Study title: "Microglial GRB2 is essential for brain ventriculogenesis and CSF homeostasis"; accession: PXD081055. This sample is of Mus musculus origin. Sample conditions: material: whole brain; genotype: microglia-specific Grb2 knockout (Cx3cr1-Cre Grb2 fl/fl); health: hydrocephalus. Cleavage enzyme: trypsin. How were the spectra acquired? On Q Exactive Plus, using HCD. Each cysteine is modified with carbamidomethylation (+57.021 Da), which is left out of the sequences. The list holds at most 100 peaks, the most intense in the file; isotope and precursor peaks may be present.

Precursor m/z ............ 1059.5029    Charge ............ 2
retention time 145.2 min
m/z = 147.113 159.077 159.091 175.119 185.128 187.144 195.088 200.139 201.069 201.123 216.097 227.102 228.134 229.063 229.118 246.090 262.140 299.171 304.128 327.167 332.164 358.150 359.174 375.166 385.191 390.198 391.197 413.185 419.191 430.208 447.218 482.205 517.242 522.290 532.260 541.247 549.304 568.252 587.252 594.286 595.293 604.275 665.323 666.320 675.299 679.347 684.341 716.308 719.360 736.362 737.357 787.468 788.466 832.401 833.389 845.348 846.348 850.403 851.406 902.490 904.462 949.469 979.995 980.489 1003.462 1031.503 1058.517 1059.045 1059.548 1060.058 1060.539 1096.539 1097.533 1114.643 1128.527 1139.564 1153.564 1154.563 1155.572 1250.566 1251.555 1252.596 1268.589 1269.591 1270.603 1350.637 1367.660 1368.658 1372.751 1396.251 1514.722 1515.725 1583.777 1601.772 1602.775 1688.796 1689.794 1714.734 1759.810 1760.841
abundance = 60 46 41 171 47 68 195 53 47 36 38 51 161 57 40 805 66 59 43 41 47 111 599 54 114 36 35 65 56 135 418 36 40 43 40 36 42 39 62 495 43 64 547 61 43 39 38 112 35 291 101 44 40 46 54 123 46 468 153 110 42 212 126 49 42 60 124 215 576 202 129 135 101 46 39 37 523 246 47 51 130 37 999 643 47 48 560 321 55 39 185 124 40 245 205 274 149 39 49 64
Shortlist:
#1 MNLASSFVN(deam)GFVNAAFGQDK | 0.99
Modifications: deamidation on N9
Chemical formula: C94H140N24O30S
Explained intensity: 72%
Protein: 26S proteasome non-ATPase regulatory subunit 2 (Psmd2, Q8VDM4)
Taxon: Mus musculus
Precursor neutral mass: 2116.991 Da
Annotated peaks: y1 at 147.113 | int(AS) at 159.077 | int(LA) at 185.128 | int(NL-28) at 200.139 | int(NL) at 228.134 | b2-17 at 229.063 | b2 at 246.090 | y2 at 262.140 | int(NLA) at 299.171 | b3 at 359.174 | y3 at 390.198 | b4-17 at 413.185 | int(FVN(deam)G) at 419.191 | b4 at 430.208 | y4 at 447.218 | b5 at 517.242 | b6-17 at 587.252 | y5 at 594.286 | y5 iso1 at 595.293 | b6 at 604.275 | y6 at 665.323 | y6 iso1 at 666.320 | y13^2 at 684.341 | y7 at 736.362 | b8-18 at 832.401 | b8-17 at 833.389 | b8 at 850.403 | b8 iso1 at 851.406 | y9 at 949.469 | y10 at 1096.539 | y10 iso1 at 1097.533 | y11 at 1153.564 | y11 iso1 at 1154.563 | y11 iso2 at 1155.572 | b12-18 at 1250.566 | b12-17 at 1251.555 | b12 at 1268.589 | b12 iso1 at 1269.591 | b12 iso2 at 1270.603 | y13-17 at 1350.637 | y13 at 1367.660 | y13 iso1 at 1368.658 | y14 at 1514.722 | y14 iso1 at 1515.725 | y15 at 1601.772 | y15 iso1 at 1602.775 | y16 at 1688.796 | y16 iso1 at 1689.794 | y17 at 1759.810